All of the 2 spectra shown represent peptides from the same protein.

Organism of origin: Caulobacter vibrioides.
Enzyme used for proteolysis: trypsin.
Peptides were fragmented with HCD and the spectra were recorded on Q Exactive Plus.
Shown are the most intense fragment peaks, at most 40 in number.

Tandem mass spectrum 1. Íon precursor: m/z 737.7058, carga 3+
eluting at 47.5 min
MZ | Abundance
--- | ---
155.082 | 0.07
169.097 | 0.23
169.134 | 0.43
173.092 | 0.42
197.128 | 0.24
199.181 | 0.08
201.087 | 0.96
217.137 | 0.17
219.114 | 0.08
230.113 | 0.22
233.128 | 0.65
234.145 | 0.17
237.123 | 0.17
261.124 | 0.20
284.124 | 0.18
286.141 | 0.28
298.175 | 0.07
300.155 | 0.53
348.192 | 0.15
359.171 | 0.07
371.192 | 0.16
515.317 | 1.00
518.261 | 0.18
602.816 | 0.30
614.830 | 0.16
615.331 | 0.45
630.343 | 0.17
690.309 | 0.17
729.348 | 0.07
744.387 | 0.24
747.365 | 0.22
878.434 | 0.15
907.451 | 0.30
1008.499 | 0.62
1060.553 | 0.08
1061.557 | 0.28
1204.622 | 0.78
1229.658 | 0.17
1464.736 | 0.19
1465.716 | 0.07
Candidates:
- AEVAFTQPYPVTYNDPALSK - 0.99
Fragment annotation:
  234.15 y2 +SK
  515.32 y5 +PAL
  630.34 y6 +D
  744.39 y7 +N
  907.45 y8 +Y
  1008.50 y9 +T
  1204.62 y11 +PV
  602.82 y11(2+)
  1464.74 y13 +PY
  201.09 b2 +AE
  300.16 b3 +V
  371.19 b4 +A
  518.26 b5 +F
  747.37 b7 +TQ
  173.09 a2
  169.10 int. PA
  169.13 int. PV-CO
  197.13 int. PV
  219.11 int. AF
  230.11 int. TQ
  233.13 int. PY-CO
  261.12 int. PY
  284.12 int. DPA
  298.18 int. PVT
  690.31 int. PVTYND

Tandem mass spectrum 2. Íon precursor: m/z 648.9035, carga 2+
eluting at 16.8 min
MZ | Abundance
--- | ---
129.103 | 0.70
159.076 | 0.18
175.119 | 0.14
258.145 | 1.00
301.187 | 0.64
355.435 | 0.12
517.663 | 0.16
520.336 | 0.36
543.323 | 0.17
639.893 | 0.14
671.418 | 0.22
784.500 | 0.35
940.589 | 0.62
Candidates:
- TGVVGVLKGGKPGK - 0.99
Fragment annotation:
  301.19 y3 +PGK
  543.32 y6 +GGK
  671.42 y7 +K
  784.50 y8 +L
  940.59 y10 +GV
  520.34 y11(2+) +V
  159.08 b2 +TG
  258.15 b3 +V
  129.10 y1-H2O
  639.89 parent-H2O(2+)

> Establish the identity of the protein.
N-acyl-L-amino acid amidohydrolase (CCNA_02540, A0A0H3C9C6).

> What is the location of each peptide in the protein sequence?
TGVVGVLKGGKPGK (82-95), AEVAFTQPYPVTYNDPALSK (327-346).

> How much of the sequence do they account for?
Coverage = 34/432 residues = 8%.